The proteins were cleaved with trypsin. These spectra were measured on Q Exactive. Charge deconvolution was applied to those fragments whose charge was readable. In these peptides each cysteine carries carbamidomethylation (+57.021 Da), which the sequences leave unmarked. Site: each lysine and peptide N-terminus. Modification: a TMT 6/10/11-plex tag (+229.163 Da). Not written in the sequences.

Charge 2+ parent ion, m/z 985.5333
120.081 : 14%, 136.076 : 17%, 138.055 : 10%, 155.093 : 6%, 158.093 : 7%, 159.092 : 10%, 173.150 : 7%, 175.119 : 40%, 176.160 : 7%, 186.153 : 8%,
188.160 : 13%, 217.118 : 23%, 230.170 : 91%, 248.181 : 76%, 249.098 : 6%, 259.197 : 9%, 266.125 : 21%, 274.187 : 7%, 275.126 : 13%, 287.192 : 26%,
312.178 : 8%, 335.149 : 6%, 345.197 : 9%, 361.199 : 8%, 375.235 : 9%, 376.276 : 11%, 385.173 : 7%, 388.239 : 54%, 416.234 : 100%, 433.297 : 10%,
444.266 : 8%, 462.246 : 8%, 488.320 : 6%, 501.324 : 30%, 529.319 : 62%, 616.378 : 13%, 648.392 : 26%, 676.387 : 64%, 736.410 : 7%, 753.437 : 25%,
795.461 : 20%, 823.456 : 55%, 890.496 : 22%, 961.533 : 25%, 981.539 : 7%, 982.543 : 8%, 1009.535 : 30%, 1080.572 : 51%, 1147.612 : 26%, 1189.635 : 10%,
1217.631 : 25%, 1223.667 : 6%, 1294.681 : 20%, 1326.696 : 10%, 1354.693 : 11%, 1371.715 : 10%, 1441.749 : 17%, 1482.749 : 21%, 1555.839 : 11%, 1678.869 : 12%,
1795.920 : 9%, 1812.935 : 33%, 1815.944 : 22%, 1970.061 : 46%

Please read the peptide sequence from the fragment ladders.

The precursor appears at m/z 985.5333 with charge 2+; its neutral mass is 1969.052 Da.

y ladder from the C-terminus, baseline water + proton = 19.018:
y1 175.119: +156.101 = R
y2 274.187: +99.068 = V
y3 375.235: +101.048 = T
y4 488.320: +113.085 = L/I
y5 616.378: +128.058 = Q
y6 753.437: +137.059 = H
y7 890.496: +137.059 = H
y8 961.533: +71.037 = A
y9 1147.612: +186.079 = W
y10 1294.681: +147.069 = F
y11 1441.749: +147.068 = F
Delta mass, final y ion to intact peptide (MH+): 528.31 = maybe L/I + W, after taking off the terminal +229.16; order not shown

b ladder from the N-terminus, baseline proton = 1.007:
b1 287.192: +286.185 = G with the terminal +229.16
b2 416.234: +129.042 = E
b3 529.319: +113.085 = L/I
b4 676.387: +147.068 = F
b5 823.456: +147.069 = F
b6 1009.535: +186.079 = W
b7 1080.572: +71.037 = A
b8 1217.631: +137.059 = H
b9 1354.693: +137.062 = H
b10 1482.749: +128.056 = Q

matched_peptide = GELFFWAHHQLTVR; calculated_mass = 1969.053 Da. The ladders do not distinguish L from I.

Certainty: 99%
Fragment assignments: 120.08 [imm F] | 158.09 [y1-NH3] | 159.09 [imm W] | 175.12 [y1] | 230.17 [cleaved tag] | 259.20 [a1] | 266.13 [int. HQ] | 274.19 [y2] | 275.13 [int. HH] | 287.19 [b1] | 375.24 [y3] | 388.24 [a2] | 416.23 [b2] | 488.32 [y4] | 501.32 [a3] | 529.32 [b3] | 616.38 [y5] | 648.39 [a4] | 676.39 [b4] | 736.41 [y6-NH3] | 753.44 [y6] | 795.46 [a5] | 823.46 [b5] | 890.50 [y7] | 961.53 [y8] | 981.54 [a6] | 982.54 [a6 M+1] | 1009.54 [b6] | 1080.57 [b7] | 1147.61 [y9] | 1189.64 [a8] | 1217.63 [b8] | 1294.68 [y10] | 1326.70 [a9] | 1354.69 [b9] | 1441.75 [y11] | 1482.75 [b10] | 1678.87 [b12-H2O] | 1970.06 [precursor]